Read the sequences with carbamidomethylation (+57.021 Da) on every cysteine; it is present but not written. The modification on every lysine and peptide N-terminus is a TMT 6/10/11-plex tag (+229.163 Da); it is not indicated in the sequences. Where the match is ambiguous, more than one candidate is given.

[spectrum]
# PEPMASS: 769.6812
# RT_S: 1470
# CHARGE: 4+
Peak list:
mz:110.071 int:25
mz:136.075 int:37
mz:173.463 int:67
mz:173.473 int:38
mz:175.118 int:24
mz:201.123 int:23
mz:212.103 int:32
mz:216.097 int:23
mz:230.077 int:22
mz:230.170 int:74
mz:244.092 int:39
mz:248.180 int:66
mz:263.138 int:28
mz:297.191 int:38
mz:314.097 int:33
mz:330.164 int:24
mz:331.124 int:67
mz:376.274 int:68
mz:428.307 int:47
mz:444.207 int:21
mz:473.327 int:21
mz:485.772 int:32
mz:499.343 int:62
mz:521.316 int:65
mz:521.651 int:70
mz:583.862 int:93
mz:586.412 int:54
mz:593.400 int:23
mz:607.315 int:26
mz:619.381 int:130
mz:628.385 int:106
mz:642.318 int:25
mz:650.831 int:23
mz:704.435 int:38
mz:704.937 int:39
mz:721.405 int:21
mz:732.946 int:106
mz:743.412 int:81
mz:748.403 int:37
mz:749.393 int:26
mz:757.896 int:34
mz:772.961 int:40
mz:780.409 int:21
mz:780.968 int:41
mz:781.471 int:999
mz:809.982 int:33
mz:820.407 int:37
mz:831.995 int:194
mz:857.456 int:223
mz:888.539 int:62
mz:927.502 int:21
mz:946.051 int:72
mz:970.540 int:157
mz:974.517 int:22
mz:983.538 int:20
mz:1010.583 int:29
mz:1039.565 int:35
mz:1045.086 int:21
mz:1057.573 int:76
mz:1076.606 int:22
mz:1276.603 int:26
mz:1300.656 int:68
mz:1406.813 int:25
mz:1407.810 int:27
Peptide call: VVAEN[+0.9840]NLSQDLTPGGIAGGGGRPVPIK [95%]
PTMs: deamidation on N5; Elemental formula: C129[13C]8H229N35[15N]2O42; Precursor error: -5.6 ppm; Share of listed intensity explained: 77%; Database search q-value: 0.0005; From protein: Protein phosphatase PP2A regulatory subunit B (CTHT_0010180, G0S0I9); Location: 127-153; Protein's organism: Chaetomium thermophilum; Order taken from the database: V1-V2, G15-I16, G18-V24, P25-I26
Fragment assignments: LS internal at 201.123, PGG internal at 212.103, SQ internal at 216.097, N[+0.9840]N internal at 230.077, tag ion at 230.170, QD internal at 244.092, DLT internal at 330.164, SQD internal at 331.124, y1 at 376.274, b2 at 428.307, LSQD internal at 444.207, b3 at 499.343, y15^3+ at 521.316, y15^3+ isotope at 521.651, y10^2+ at 583.862, y3 at 586.412, y11^2+ at 619.381, b4 at 628.385, y13^2+ at 704.435, y13^2+ isotope at 704.937, y14^2+ at 732.946, b5 at 743.412, y15-NH3^2+ at 772.961, y15^2+ at 781.471, y16^2+ at 831.995, b6 at 857.456, y17^2+ at 888.539, y18^2+ at 946.051, b7 at 970.540, b8-H2O at 1039.565, y20-NH3^2+ at 1045.086, b8 at 1057.573, b10 at 1300.656

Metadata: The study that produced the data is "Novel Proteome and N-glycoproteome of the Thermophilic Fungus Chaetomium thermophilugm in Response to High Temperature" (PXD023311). The biological source of the sample is Thermochaetoides thermophila. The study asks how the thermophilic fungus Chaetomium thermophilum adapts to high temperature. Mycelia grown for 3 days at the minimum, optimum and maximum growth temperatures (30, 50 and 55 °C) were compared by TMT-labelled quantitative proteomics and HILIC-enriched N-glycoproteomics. Sample details: strain: CGMCC 3.17990; material: mycelium; medium: CCM medium; time: 3 days growth; temperature: 30, 50 and 55 °C mixed in one TMT set; fraction: 5. The proteins were cleaved with trypsin. The instrument in this experiment was Q Exactive Plus; ions were fragmented by HCD.